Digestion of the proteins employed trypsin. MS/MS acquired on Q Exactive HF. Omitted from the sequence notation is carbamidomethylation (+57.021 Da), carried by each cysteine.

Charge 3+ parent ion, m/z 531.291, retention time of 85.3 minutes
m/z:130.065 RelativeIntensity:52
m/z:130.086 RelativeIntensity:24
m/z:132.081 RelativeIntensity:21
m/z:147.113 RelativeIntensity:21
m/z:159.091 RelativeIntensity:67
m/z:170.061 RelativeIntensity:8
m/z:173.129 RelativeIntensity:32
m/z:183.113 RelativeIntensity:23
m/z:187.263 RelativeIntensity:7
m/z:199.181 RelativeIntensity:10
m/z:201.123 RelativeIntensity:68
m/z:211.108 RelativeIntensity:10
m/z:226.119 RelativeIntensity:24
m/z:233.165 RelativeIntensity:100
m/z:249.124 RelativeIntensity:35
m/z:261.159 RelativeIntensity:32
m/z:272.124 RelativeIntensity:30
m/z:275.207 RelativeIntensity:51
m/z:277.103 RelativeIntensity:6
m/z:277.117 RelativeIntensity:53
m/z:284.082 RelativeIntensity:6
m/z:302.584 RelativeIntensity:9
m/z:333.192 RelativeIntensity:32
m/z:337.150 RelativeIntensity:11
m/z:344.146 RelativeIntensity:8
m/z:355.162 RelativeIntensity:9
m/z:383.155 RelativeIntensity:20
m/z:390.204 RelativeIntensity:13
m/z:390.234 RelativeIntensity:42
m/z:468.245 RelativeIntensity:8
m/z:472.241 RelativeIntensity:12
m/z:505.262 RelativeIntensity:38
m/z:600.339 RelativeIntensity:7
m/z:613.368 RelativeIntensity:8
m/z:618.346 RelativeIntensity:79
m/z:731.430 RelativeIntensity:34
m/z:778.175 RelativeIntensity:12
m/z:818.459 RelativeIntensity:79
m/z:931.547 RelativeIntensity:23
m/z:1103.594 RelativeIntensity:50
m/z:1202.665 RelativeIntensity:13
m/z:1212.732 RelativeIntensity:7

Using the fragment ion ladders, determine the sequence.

Precursor (3+) at m/z 531.291: neutral mass 1590.851 Da.

y ions in order from the C-terminus, measured from water plus a proton (19.018):
y1 147.113: +128.095 = K
y2 275.207: +128.094 = K
y3 390.234: +115.027 = D
y4 505.262: +115.028 = D
y5 618.346: +113.084 = L/I
y6 731.430: +113.084 = L/I
y7 818.459: +87.029 = S
y8 931.547: +113.088 = L/I
y10 1103.594: +172.047 = perhaps D + G (order unknown)
y11 1202.665: +99.071 = V
From the last y ion up to MH+: 389.19 = a gap of unknown composition

b series read N-terminus first; origin at a proton (1.007):
b2 261.159: +260.152 = perhaps F + L/I (order unknown)
b3 390.204: +129.045 = E

What the steps support is [gap 260.152]EV[gap 172.047]LSLLDDKK; they leave the rest open. I and L are not distinguished.

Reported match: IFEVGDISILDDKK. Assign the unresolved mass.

Gap 260.152 -> IF (260.152)
Gap 172.047 -> GD (172.048)
The peptide's calculated mass is 1590.850 Da.

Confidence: firm, 99%
Assigned peaks: y(1)-17 = 130.086; y(1) = 147.113; int IS-28 = 173.129; int IS-18 = 183.113; int IS = 201.123; a(2) = 233.165; int FE-28 = 249.124; b(2) = 261.159; int VGD = 272.124; y(2) = 275.207; int FE = 277.117; int LDD = 344.146; b(3) = 390.204; y(3) = 390.234; int LDDK = 472.241; y(4) = 505.262; y(5)-18 = 600.339; y(5) = 618.346; y(6) = 731.430; y(7) = 818.459; y(8) = 931.547; y(10) = 1103.594; y(11) = 1202.665